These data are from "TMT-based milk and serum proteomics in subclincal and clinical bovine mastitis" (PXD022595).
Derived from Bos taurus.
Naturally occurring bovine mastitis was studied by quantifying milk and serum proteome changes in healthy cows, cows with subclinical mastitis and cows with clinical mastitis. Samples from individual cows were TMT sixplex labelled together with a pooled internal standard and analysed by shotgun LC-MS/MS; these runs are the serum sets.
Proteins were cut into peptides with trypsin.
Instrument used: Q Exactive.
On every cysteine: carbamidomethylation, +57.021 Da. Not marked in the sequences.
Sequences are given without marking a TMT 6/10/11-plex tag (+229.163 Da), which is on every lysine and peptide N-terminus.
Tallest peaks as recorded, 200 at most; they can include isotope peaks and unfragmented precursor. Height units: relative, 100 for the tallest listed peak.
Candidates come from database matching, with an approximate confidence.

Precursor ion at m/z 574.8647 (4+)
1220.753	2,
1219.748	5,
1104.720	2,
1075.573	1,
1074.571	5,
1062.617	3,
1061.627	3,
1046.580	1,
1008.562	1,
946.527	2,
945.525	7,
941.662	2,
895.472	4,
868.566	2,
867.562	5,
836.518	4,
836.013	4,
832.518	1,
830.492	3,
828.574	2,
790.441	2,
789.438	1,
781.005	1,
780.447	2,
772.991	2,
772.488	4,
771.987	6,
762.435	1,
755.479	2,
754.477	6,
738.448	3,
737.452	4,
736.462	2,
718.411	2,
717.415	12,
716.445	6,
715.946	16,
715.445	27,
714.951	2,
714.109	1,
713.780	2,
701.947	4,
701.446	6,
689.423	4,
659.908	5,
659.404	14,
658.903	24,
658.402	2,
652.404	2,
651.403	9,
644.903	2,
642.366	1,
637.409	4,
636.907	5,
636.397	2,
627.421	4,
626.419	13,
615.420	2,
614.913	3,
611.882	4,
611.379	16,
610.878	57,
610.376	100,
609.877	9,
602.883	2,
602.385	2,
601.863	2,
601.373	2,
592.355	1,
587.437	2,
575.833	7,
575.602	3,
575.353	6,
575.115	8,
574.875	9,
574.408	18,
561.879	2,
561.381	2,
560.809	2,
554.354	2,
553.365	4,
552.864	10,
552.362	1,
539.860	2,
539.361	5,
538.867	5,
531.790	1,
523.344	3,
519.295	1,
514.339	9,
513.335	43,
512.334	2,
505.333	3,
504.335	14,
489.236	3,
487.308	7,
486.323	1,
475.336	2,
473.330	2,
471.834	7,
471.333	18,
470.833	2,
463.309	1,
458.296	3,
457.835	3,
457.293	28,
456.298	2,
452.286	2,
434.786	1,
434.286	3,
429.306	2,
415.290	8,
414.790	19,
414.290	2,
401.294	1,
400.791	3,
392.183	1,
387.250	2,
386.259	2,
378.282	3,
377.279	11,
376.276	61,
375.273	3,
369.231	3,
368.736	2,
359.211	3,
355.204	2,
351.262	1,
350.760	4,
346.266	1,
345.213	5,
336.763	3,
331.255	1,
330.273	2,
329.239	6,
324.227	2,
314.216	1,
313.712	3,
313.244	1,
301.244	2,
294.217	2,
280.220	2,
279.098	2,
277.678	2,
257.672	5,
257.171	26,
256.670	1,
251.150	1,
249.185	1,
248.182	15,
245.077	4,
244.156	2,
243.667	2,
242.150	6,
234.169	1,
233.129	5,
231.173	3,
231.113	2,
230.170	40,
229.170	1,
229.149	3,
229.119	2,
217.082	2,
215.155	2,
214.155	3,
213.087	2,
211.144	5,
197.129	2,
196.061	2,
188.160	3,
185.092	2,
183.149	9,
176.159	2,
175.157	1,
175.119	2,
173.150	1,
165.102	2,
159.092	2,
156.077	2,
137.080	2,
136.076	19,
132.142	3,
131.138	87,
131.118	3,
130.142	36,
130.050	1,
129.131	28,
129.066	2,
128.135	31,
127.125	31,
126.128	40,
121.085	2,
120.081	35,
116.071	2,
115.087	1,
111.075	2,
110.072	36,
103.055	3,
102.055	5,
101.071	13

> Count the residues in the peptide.
Residue count: 13.

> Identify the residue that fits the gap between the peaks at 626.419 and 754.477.
The spacing comes out at 128.058. That corresponds to glutamine (Q), residue mass 128.059.

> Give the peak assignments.
376.276	y1
513.335	y2
257.171	y2²⁺
626.419	y3
313.712	y3²⁺
754.477	y4
867.562	y5
434.286	y5²⁺
294.217	b1²⁺
350.760	b2²⁺
828.574	b3
414.790	b3²⁺
941.662	b4
471.333	b4²⁺
1104.720	b5
552.864	b5²⁺
1219.748	b6
610.376	b6²⁺
658.903	b7²⁺
715.445	b8²⁺
771.987	b9²⁺
836.013	b10²⁺
737.452	y4-NH3
369.231	y4-NH3²⁺
601.373	b6-H2O²⁺
601.863	b6-NH3²⁺
183.149	int PI-CO
185.092	int DP-CO
211.144	int PI
213.087	int DP
214.155	int IQ-CO
242.150	int IQ
251.150	int IH
279.098	int YD
324.227	int PIL
392.183	int LYD
452.286	int PILQ
489.236	int LYDP
101.071	immonium Q
110.072	immonium H
136.076	immonium Y
230.170	whole tag
126.128	reporter
127.125	reporter
128.135	reporter
129.131	reporter
130.142	reporter
131.138	reporter
111.075	immonium H 13C
132.142	reporter 13C
137.080	immonium Y 13C
231.173	whole tag 13C
257.672	y2²⁺ 13C
314.216	y3²⁺ 13C
351.262	b2²⁺ 13C
377.279	y1 13C
378.282	y1 13C2
415.290	b3²⁺ 13C
434.786	y5²⁺ 13C
471.834	b4²⁺ 13C
514.339	y2 13C
553.365	b5²⁺ 13C
610.878	b6²⁺ 13C
611.379	b6²⁺ 13C2
611.882	b6²⁺ 13C3
627.421	y3 13C
659.404	b7²⁺ 13C
659.908	b7²⁺ 13C2
715.946	b8²⁺ 13C
716.445	b8²⁺ 13C2
755.479	y4 13C
772.488	b9²⁺ 13C
772.991	b9²⁺ 13C2
836.518	b10²⁺ 13C
868.566	y5 13C
1220.753	b6 13C

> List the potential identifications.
{"KIQLYDPILQIHK": "very strong"}
Likely co-fragmented peptide: VQPYLDEFQK [z=3] - y2 504.335, b3 554.354, y3 651.403, b4 717.415, y4 780.447, b5 830.492, y5 895.472, b6 945.525, y6 1008.562, b7 1074.571